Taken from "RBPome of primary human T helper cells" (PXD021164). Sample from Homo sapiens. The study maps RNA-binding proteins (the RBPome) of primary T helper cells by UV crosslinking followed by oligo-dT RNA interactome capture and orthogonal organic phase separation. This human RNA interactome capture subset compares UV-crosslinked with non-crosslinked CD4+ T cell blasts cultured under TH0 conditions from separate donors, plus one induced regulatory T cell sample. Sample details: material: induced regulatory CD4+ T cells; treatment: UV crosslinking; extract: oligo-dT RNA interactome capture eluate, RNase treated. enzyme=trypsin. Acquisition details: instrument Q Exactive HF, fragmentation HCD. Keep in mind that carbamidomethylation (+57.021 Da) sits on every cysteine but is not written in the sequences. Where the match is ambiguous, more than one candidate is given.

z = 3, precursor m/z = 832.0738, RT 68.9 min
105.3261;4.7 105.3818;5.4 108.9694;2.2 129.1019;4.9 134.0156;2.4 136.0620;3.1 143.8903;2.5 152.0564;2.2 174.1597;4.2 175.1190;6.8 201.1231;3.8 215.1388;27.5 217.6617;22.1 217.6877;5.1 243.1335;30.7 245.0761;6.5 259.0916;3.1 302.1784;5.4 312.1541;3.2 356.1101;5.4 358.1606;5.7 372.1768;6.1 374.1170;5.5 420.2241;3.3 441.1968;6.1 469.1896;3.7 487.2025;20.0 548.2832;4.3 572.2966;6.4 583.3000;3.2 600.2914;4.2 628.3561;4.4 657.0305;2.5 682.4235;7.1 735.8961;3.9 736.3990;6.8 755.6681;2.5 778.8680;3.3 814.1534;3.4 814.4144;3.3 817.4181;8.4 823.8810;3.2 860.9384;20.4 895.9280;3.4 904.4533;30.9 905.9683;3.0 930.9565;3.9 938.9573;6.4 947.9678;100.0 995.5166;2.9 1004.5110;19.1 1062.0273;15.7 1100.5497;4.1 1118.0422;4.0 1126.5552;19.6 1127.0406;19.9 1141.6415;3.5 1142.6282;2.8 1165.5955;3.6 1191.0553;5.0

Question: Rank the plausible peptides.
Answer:
1. LEEDISSSM[+31.9898]TNSTAASRPPVTLR	0.90

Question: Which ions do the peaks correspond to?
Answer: 175.1190: y1; 682.4235: y6; 628.3561: y12++; 735.8961: y14++; 817.4181: y15++; 860.9384: y16++; 904.4533: y17++; 947.9678: y18++; 1004.5110: y19++; 1062.0273: y20++; 1126.5552: y21++; 1191.0553: y22++; 243.1335: b2; 372.1768: b3; 487.2025: b4; 600.2914: b5; 895.9280: y17-NH3++; 938.9573: y18-H2O++; 995.5166: y19-H2O++; 1118.0422: y21-NH3++; 469.1896: b4-H2O; 215.1388: a2; 572.2966: a5; 201.1231: IS internal; 245.0761: ED internal; 259.0916: EE internal; 356.1101: EED-H2O internal; 358.1606: EDI internal; 374.1170: EED internal; 736.3990: y14++ isotope

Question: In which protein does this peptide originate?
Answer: Poly(rC)-binding protein 2 (PCBP2, Q15366), residues 79 to 101.

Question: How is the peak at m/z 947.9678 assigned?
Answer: The identity of the m/z 947.9678 peak is y18++: the last 18 residues (SSSMTNSTAASRPPVTLR), charge 2+.

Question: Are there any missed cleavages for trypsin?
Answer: None.